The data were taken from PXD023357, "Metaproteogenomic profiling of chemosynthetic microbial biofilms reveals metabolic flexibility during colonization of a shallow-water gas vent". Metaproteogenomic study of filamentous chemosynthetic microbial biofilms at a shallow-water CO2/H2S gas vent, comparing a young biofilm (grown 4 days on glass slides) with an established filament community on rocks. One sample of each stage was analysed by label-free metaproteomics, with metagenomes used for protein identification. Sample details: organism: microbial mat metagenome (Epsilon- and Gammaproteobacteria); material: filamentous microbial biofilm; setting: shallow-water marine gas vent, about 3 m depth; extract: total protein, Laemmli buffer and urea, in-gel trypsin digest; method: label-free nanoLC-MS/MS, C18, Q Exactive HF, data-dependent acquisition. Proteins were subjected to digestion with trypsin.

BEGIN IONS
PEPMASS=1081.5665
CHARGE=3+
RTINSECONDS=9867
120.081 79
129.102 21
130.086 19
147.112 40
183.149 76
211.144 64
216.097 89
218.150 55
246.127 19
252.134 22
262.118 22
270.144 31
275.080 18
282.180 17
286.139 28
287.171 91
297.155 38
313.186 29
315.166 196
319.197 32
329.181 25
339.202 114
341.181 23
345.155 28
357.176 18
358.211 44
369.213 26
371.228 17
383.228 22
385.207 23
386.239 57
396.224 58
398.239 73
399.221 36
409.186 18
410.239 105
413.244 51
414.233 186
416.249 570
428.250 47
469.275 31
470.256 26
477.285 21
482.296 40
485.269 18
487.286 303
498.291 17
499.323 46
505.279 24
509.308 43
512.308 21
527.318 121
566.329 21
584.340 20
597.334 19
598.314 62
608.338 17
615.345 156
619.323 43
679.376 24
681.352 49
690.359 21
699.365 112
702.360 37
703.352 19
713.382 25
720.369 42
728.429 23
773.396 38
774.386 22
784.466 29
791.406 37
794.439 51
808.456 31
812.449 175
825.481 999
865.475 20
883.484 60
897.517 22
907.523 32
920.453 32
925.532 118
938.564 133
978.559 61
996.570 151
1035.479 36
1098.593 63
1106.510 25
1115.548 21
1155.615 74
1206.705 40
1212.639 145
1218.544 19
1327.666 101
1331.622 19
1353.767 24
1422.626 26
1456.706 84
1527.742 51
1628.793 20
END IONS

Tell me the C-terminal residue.
It is lysine (K).

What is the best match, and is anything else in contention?
  TGGVVIGDIIAPIFFNTAEDGGC[Carbamidomethyl]IPIQAPTAK 99%

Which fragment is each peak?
{"immonium F": 120.081, "y1-H2O+": 129.102, "y1-NH3+": 130.086, "y1+": 147.112, "int PI-CO": 183.149, "int PI": 211.144, "b3+": 216.097, "y2+": 218.150, "int APT-H2O": 252.134, "int FN": 262.118, "int APT": 270.144, "int GGC[Carbamidomethyl]": 275.080, "int IAP": 282.180, "int IGD": 286.139, "a4+": 287.171, "b4-H2O+": 297.155, "int IQA": 313.186, "b4+": 315.166, "y3+": 319.197, "int PIQ": 339.202, "int APTA": 341.181, "int PIF": 358.211, "int VIGD": 385.207, "a5+": 386.239, "b5-H2O+": 396.224, "y4-H2O+": 398.239, "y4-NH3+": 399.221, "int FFN": 409.186, "int PIQA": 410.239, "y8++": 413.244, "b5+": 414.233, "y4+": 416.249, "y5-H2O+": 469.275, "y5-NH3+": 470.256, "y5+": 487.286, "a6+": 499.323, "int PIFF": 505.279, "b6-H2O+": 509.308, "b6+": 527.318, "b7-H2O+": 566.329, "b7+": 584.340, "y6-H2O+": 597.334, "y6-NH3+": 598.314, "int PIQAPT": 608.338, "y6+": 615.345, "int PIFFN": 619.323, "b8-H2O+": 681.352, "b8+": 699.365, "int PIFFNT": 720.369, "y7+": 728.429, "b9-H2O+": 794.439, "y8-NH3+": 808.456, "b9+": 812.449, "y8+": 825.481, "b10-H2O+": 907.523, "b10+": 925.532, "y9+": 938.564, "b11-H2O+": 978.559, "b11+": 996.570, "y10+": 1098.593, "y21-NH3++": 1115.548, "y11+": 1155.615, "b13+": 1206.705, "y12+": 1212.639, "y13+": 1327.666, "b14+": 1353.767, "y14+": 1456.706, "y15+": 1527.742, "y16+": 1628.793}

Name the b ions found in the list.
b3, b4, b5, b6, b7, b8, b9, b10, b11, b13 and b14.